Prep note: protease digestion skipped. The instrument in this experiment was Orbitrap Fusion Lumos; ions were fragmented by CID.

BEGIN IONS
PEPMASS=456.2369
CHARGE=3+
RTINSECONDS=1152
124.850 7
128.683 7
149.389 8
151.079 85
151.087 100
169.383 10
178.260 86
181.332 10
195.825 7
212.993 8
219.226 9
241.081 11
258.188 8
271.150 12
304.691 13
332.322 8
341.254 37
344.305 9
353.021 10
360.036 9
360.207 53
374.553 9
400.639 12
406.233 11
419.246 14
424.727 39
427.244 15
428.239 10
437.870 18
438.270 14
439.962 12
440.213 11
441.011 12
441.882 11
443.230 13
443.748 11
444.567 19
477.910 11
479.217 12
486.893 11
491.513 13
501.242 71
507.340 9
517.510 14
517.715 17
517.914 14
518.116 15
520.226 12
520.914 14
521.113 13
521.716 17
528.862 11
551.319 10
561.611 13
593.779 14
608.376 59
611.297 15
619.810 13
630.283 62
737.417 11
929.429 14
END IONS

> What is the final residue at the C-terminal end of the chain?
Lysine, i.e. K.

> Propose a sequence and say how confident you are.
RNTEEEGLKYK - very strong, 99%

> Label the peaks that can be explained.
b2 = 271.150, y5^2+ = 304.691, y6-H2O^2+ = 360.207, y7-H2O^2+ = 424.727, y3 = 438.270, b4 = 501.242, y5 = 608.376, b5 = 630.283, y6 = 737.417, b8 = 929.429

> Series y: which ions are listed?
y3, y5 and y6.